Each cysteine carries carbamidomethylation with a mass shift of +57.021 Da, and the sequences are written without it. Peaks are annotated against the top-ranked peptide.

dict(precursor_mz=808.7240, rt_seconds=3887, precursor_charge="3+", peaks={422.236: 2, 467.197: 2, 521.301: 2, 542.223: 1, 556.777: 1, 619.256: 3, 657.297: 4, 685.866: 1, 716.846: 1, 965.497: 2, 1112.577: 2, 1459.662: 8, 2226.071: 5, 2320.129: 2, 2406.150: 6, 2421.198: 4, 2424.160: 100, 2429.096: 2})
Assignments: y3 (422.236), b4 (467.197), y4 (521.301), y9^2 (556.777), y8 (965.497), y9 (1112.577), b12 (1459.662), y18 (2226.071), precursor (2424.160)
What it could be:
  TPMHISEMEQKFPEAFVQFK | 0.90
PTMs: none
Monoisotopic mass: 2423.1654 Da
Bond coverage: 6 of 19
Neutral mass: 2423.150 Da
Residues the ladder does not order: T1-P2, M3-H4, I5-K11, P13-F16, Q18-K20

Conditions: Proteins were cut into peptides with trypsin.